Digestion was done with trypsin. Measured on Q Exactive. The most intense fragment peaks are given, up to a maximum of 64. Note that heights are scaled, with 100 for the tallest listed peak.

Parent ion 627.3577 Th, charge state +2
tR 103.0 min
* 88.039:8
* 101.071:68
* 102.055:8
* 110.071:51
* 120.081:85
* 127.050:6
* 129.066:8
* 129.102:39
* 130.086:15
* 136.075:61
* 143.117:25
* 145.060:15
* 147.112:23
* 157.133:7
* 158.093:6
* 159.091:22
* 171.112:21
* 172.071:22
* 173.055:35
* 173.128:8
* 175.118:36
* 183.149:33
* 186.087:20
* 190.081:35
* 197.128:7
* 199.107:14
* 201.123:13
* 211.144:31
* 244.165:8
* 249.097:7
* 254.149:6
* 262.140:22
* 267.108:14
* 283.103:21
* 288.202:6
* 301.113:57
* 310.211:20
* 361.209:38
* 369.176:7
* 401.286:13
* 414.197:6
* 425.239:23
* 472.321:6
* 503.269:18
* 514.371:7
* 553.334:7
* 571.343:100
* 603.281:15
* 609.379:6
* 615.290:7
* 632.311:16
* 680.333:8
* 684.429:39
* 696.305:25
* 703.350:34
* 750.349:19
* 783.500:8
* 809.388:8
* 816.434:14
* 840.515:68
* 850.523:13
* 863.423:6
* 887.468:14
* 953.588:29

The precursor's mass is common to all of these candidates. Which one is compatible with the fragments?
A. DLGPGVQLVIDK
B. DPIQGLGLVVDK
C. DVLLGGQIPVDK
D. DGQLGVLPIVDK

DGQLGVLPIVDK, candidate D. Totals of matched b and y ions: 2 for A, 3 for B, 4 for C and 11 for D.

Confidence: secure, 99%
What each peak is: y5 571.343 | imm(Q) 101.071 | y8 840.515 | b3 301.113 | y6 684.429 | y1-H2O 129.102 | y3 361.209 | b2 173.055 | y9 953.588 | y1 147.112 | internal PIVD 425.239 | y2 262.140 | b3-H2O 283.103 | internal VLP 310.211 | y1-NH3 130.086 | a2 145.060 | a1 88.039 | y7 783.500 | y5-H2O 553.334 | b4 414.197